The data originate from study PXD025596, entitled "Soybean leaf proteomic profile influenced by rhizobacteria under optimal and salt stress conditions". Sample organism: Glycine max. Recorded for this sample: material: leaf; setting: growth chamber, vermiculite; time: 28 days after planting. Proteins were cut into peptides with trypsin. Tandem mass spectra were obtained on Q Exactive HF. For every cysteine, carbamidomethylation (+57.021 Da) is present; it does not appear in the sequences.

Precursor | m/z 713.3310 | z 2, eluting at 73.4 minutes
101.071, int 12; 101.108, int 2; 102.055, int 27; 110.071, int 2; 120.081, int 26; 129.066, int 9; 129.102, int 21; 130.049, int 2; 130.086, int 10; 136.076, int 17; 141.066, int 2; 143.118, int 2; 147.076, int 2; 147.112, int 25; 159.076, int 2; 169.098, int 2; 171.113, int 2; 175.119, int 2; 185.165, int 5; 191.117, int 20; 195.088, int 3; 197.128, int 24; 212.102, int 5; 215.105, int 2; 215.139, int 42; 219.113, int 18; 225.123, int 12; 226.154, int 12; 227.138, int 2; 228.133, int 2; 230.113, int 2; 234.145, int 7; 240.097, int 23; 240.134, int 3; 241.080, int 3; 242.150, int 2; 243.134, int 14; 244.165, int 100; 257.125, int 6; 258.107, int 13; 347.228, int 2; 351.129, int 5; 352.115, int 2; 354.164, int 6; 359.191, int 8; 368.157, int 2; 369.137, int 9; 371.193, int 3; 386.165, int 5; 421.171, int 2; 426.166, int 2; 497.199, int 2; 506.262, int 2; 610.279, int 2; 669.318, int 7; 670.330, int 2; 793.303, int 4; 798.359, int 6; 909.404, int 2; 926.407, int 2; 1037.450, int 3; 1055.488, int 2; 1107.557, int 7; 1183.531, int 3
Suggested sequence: ELEQQEYFDPK
Certainty: 99%
Explained intensity: 73%
Backbone bonds with an ion: 8 of 10
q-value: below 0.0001
Measured neutral mass: 1424.647 Da
Matched peaks:
mz,ion
244.165,y2
215.139,a2
102.055,a1
120.081,Imm-F
147.112,y1
240.097,EQ-H2O internal
129.102,y1-H2O
136.076,Imm-Y
243.134,b2
258.107,EQ internal
225.123,b2-H2O
226.154,y2-H2O
101.071,Imm-Q
130.086,y1-NH3
359.191,y3
669.318,y5
257.125,QQ internal
798.359,y6
354.164,b3-H2O
386.165,EQQ internal
1183.531,y9
1037.450,y8-NH3
371.193,LEQ internal
368.157,EQQ-H2O internal
926.407,y7
426.166,YFD internal
610.279,b5-H2O
421.171,QEY internal
909.404,y7-NH3
506.262,y4
230.113,EQ-CO internal
227.138,y2-NH3
101.108,Imm-K